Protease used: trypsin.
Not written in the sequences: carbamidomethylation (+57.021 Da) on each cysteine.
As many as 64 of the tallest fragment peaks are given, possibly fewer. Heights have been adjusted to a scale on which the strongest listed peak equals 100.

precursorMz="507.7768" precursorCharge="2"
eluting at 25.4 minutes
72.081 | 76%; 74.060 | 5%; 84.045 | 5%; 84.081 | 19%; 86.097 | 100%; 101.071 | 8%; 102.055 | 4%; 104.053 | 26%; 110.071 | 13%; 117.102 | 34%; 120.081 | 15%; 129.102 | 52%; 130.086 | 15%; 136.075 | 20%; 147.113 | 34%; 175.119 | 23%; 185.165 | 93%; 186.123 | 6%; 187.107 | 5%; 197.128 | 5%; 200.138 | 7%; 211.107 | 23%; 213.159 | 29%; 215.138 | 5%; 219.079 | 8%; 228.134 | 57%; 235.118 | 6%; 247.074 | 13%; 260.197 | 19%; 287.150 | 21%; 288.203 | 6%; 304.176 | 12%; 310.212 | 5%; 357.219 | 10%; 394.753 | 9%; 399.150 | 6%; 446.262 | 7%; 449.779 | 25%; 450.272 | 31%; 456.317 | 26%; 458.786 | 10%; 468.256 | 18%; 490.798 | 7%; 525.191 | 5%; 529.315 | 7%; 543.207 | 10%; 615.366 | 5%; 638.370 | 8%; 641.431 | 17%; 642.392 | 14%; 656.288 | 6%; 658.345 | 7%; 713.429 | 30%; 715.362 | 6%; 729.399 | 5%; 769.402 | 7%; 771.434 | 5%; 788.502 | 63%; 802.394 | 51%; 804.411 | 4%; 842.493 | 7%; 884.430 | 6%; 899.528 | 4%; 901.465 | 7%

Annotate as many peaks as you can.
86.097 (Imm-L/I) | 185.165 (a2+) | 72.081 (Imm-V) | 129.102 (y1-H2O+) | 802.394 (y8+) | 147.113 (y1+) | 213.159 (b2+) | 84.081 (Imm-K-NH3) | 260.197 (y2+) | 130.086 (y1-NH3+) | 446.262 (y4+) | 658.345 (y6+) | 901.465 (y9+) | 715.362 (y7+) | 399.150 (int. PDAD) | 884.430 (y9-NH3+)

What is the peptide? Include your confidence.
IVSGPDADIK
P(correct): 0.99

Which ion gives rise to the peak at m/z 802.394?
The peak at m/z 802.394 is y8+: the last 8 residues (SGPDADIK), charge 1+.